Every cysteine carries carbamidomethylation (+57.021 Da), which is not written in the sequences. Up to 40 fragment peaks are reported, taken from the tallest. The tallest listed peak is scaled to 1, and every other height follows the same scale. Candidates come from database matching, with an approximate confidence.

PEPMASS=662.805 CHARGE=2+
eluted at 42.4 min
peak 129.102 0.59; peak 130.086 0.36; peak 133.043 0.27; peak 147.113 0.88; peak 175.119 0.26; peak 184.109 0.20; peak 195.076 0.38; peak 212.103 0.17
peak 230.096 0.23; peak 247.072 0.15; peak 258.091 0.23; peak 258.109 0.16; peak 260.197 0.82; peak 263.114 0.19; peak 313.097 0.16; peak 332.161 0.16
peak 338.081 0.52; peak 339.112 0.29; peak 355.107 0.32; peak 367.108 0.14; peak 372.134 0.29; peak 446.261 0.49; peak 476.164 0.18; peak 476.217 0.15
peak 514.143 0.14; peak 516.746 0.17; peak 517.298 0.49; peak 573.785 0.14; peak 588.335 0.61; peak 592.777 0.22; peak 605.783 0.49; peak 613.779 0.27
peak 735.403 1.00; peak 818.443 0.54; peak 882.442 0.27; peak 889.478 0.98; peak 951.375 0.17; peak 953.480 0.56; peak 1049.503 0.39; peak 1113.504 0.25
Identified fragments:
* 129.102 = y1-18
* 130.086 = y1-17
* 133.043 = immonium C(cam)
* 147.113 = y1
* 184.109 = a2
* 195.076 = b2-17
* 212.103 = b2
* 230.096 = PC-28 internal
* 258.091 = PC internal
* 258.109 = AGE internal
* 260.197 = y2
* 355.107 = b3-17
* 372.134 = b3
* 446.261 = y4
* 476.164 = PCAM(ox) internal
* 517.298 = y5
* 573.785 = y11-64^2+
* 588.335 = y6
* 605.783 = y11^2+
* 735.403 = y7
* 818.443 = y8-64
* 882.442 = y8
* 889.478 = y9-64
* 953.480 = y9
* 1049.503 = y10-64
* 1113.504 = y10
Match: NPCAM(ox)FAAGEIK
Estimated confidence: 0.99
Next best: n/a
Mods: oxidation on M5; Molecular formula: C56H89N15O18S2; Matched intensity: 79%; Bond coverage: 10 of 11; Species: Homo sapiens; Measured neutral mass: 1323.595 Da; Stretches of unproven order: G9-E10

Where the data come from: Sample: Homo sapiens. Digestion was done with trypsin. How were the ions fragmented? By HCD.